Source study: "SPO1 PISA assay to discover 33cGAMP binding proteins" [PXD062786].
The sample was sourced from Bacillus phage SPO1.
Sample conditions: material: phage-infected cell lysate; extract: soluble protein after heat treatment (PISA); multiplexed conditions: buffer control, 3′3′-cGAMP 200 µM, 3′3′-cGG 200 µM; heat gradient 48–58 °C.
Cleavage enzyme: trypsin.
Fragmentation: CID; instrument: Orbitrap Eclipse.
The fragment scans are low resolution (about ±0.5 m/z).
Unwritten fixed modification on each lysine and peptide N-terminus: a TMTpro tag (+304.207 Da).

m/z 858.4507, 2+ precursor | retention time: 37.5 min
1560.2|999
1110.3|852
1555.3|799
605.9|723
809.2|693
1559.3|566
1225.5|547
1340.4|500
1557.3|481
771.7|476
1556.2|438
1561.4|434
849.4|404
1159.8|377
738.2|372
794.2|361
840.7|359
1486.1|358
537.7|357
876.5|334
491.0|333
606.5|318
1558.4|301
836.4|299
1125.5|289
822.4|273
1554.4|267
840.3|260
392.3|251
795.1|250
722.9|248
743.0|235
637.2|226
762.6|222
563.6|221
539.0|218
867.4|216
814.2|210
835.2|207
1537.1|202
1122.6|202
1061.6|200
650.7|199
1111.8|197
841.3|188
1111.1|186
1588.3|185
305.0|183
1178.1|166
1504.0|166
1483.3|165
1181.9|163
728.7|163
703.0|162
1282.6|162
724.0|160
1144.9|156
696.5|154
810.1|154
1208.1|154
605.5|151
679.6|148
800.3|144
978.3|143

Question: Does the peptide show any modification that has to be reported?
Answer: No, none.

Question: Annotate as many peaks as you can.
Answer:
- 637.2: y3
- 738.2: y4
- 867.4: y5
- 1110.3: y7
- 1225.5: y8
- 1340.4: y9
- 491.0: b2
- 605.9: b3
- 1178.1: b8
- 703.0: b4-NH3
- 978.3: b6 or y6-H2O
- 849.4: precursor-H2O^2
- 1111.1: y7 13C

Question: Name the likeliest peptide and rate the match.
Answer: ADDNEETVSK (prob. 0.99)

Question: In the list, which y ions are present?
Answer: y3, y4, y5, y7, y8 and y9.

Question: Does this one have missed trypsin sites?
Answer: No.

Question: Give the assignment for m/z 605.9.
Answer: Assignment for m/z 605.9: b3, i.e. the first 3 residues (ADD), charge 1+.

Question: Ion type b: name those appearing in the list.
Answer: b2, b3 and b8.